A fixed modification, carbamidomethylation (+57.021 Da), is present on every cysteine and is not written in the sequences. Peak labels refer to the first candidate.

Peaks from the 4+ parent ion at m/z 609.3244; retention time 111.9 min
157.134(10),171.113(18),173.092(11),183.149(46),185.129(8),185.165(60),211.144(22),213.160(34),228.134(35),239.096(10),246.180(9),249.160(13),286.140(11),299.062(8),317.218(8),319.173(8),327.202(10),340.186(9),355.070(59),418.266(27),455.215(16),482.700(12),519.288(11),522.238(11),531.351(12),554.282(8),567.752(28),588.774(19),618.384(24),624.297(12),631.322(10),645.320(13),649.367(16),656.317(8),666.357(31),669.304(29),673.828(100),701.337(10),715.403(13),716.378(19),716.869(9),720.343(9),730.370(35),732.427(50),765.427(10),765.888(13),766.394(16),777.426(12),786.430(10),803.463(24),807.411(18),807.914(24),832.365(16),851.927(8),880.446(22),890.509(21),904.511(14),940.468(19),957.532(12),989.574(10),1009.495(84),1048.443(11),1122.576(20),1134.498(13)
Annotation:
m/z 246.180: y2 +VK
m/z 317.218: y3 +A
m/z 418.266: y4 +T
m/z 531.351: y5 +L
m/z 618.384: y6 +S
m/z 732.427: y7 +N
m/z 803.463: y8 +A
m/z 904.511: y9 +T
m/z 213.160: b2 +VI
m/z 588.774: b10++
m/z 645.320: b11++ +L
m/z 673.828: b12++ +G
m/z 730.370: b13++ +L
m/z 765.888: b14++ +A
m/z 851.927: b16++ +TA
m/z 715.403: y7-NH3
m/z 786.430: y8-NH3
m/z 957.532: y10-H2O
m/z 807.411: b15-H2O++
m/z 185.165: a2
m/z 286.140: int(DLG)
m/z 766.394: b14++ M+1
m/z 807.914: b15-H2O++ M+1
Proposed peptides:
1) VILSVHCHDDLGLATANSLTAVK: very strong
Modifications: only the fixed ones
Calculated mass: 2433.2686 Da
Precursor mass error: -0.0 ppm
Cleavages seen: 13 of 22
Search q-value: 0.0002
Protein: 2-isopropylmalate synthase (leuA, O67862)
Residues: 197-219
Organism: Aquifex aeolicus
Residues the ladder does not order: V1-I2, L3-D10, V22-K23

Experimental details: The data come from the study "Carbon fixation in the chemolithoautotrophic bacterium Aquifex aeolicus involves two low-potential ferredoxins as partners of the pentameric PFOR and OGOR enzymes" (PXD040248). The sample was sourced from Aquifex aeolicus. Recorded for this sample: strain: VF5; material: cells; medium: SME mineral medium with H2/CO2 and thiosulfate; time: late exponential phase; extract: soluble fraction. Proteins were digested with trypsin. Fragmentation by HCD; spectra measured on Q Exactive.